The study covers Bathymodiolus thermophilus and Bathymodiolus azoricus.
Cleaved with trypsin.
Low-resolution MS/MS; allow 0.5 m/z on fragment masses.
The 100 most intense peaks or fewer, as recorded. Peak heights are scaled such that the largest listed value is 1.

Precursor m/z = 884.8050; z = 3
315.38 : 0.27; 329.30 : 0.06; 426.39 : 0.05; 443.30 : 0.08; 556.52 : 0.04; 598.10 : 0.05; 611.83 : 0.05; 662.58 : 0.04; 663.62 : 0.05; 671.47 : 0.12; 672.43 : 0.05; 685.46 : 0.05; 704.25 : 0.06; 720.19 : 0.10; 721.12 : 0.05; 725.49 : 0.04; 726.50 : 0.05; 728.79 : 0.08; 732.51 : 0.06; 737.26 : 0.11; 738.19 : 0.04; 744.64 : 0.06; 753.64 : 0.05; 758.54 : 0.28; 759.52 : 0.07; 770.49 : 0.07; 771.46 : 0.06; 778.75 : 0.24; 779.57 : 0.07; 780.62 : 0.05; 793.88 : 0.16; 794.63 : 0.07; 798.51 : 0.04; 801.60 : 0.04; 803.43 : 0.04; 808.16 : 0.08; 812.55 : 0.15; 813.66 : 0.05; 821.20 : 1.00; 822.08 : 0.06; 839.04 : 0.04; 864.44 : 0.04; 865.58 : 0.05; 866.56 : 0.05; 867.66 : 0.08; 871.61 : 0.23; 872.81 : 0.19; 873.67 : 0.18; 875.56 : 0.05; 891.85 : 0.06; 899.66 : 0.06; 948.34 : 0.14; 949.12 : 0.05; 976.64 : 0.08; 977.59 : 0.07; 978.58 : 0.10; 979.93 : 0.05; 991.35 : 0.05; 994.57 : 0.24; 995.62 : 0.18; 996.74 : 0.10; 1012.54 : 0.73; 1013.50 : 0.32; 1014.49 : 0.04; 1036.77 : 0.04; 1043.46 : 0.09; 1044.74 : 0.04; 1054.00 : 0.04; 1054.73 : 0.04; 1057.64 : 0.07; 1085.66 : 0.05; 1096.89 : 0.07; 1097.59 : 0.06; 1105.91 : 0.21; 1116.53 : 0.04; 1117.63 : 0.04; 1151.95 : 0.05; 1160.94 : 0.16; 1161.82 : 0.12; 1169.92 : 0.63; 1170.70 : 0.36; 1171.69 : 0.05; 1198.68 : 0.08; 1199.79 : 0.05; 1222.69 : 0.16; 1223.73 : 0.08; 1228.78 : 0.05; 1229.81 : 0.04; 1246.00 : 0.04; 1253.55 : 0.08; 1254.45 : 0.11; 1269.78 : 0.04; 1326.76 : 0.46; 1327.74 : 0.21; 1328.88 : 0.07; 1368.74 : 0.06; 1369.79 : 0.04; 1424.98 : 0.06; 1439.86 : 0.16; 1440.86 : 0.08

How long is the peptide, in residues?
Residues: 24.

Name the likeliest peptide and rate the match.
TLSLNNQQIPITTGNWISDLQPAK (0.99)

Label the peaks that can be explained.
  315.38 y3
  443.30 y4
  556.52 y5
  671.47 y6
  758.54 y7
  871.61 y8
  1057.64 y9
  1228.78 y11
  821.20 y15^2
  899.66 b8
  1012.54 b9
  1222.69 b11
  1424.98 b13
  948.34 b17^2
  1105.91 b20^2
  1169.92 b21^2
  994.57 b9-H2O
  1160.94 b21-H2O^2
  672.43 y6 iso1
  759.52 y7 iso1
  1013.50 b9 iso1
  1223.73 b11 iso1
  1229.81 y11 iso1